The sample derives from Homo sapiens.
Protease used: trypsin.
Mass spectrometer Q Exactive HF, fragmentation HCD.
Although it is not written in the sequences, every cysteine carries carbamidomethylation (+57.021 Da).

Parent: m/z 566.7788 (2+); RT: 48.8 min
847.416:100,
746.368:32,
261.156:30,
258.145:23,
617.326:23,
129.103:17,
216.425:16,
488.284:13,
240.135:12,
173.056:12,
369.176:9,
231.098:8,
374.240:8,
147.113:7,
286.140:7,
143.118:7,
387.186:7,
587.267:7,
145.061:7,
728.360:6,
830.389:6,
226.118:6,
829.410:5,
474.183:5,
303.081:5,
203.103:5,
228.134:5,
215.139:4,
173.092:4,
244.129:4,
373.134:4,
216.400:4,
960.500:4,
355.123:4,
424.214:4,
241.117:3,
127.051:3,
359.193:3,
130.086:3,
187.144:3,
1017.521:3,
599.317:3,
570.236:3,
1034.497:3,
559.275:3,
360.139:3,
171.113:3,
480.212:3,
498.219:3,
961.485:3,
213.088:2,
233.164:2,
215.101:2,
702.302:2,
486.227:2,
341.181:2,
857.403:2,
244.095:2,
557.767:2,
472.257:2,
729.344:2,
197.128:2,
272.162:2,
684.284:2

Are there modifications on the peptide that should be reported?
None.

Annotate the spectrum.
{"y1-H2O": 129.103, "y1-NH3": 130.086, "y1": 147.113, "b2-H2O": 240.135, "b2-NH3": 241.117, "b2": 258.145, "a3": 359.193, "b3-H2O": 369.176, "b3": 387.186, "p-H2O++": 557.767, "y6-H2O": 728.360, "b6": 729.344, "y6": 746.368, "a7": 829.410, "b7": 857.403}

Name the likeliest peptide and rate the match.
1. EKENDLQEK (probable, 95%)

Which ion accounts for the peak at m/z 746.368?
The peak at m/z 746.368 is assigned to y6, which represents the last 6 residues (NDLQEK), charge 1+.

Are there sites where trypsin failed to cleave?
The chain stayed uncut after K2, which makes 1.